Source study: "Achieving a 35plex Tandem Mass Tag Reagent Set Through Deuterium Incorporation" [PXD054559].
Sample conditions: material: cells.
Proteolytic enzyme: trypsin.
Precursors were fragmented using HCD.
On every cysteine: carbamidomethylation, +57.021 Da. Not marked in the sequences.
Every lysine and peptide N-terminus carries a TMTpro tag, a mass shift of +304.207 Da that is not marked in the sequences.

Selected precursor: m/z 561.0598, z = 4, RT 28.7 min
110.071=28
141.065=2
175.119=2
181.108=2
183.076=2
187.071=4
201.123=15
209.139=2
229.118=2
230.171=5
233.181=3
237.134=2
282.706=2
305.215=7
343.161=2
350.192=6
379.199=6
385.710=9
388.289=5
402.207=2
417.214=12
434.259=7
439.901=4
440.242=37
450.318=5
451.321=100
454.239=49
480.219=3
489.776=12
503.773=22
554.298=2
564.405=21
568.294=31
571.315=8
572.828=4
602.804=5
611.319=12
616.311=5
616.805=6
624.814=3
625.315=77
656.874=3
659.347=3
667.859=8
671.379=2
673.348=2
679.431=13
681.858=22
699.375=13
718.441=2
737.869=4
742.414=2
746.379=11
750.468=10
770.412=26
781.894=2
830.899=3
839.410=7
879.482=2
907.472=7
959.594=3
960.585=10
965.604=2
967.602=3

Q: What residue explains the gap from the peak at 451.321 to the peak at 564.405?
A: Gap: 113.084 | Match: leucine or isoleucine (L/I) | Residue mass: 113.084

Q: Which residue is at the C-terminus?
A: Lysine, written K.

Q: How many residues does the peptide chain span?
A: 14 residues.

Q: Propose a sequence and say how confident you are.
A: EHQAHVENLEADIK [0.99]

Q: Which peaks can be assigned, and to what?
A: 451.321 is y1; 625.315 is b8^2; 454.239 is b5^2; 568.294 is b7^2; 110.071 is imm(H); 770.412 is b4; 681.858 is b9^2; 503.773 is b6^2; 564.405 is y2; 201.123 is int. VE-CO; 699.375 is b3; 679.431 is y3; 417.214 is b8^3; 746.379 is b10^2; 750.468 is y4; 385.710 is b4^2; 571.315 is b2; 907.472 is b5; 434.259 is b1; 305.215 is whole tag; 839.410 is b12^2; 616.805 is b8-NH3^2; 350.192 is b3^2; 379.199 is b7^3; 616.311 is b8-H2O^2; 187.071 is int. AD; 737.869 is b10-NH3^2; 480.219 is int. HVEN; 830.899 is b12-NH3^2; 343.161 is int. VEN; 237.134 is int. HV; 781.894 is b11^2; 671.379 is a3; 742.414 is a4; 209.139 is int. HV-CO; 282.706 is y2^2; 673.348 is b9-NH3^2; 229.118 is int. VE